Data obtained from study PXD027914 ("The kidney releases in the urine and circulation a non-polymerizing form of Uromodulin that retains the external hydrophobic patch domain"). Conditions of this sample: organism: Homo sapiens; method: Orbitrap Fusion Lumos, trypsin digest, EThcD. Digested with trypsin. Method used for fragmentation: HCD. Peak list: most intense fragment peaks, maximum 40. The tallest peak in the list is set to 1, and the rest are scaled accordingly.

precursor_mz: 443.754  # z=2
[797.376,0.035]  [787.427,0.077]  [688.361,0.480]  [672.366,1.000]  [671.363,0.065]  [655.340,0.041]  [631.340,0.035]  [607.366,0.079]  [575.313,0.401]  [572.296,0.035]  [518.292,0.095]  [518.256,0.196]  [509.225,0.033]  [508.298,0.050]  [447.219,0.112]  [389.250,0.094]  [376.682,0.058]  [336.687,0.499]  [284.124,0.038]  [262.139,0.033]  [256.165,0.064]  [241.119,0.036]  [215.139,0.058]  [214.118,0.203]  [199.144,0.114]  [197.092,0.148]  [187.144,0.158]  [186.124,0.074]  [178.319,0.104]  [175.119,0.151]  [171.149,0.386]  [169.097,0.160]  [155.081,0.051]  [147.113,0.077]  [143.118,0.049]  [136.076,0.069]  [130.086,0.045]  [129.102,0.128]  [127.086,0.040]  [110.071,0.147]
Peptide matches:
- VVGIAGGADK - confident, 99%
Modified residues: none
Molecular formula: C38H67N11O13
Theoretical neutral mass: 885.4920 Da
Intensity explained: 31%
Backbone bonds with an ion: 7 of 9
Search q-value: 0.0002
Measured neutral mass: 885.493 Da
Residues the ladder does not order: G6-A8
Explained peaks: 147.113 is y1, 262.139 is y2, 447.219 is y5, 518.256 is y6, 631.340 is y7, 688.361 is y8, 787.427 is y9, 199.144 is b2, 256.165 is b3, 129.102 is y1-H2O, 130.086 is y1-NH3, 171.149 is a2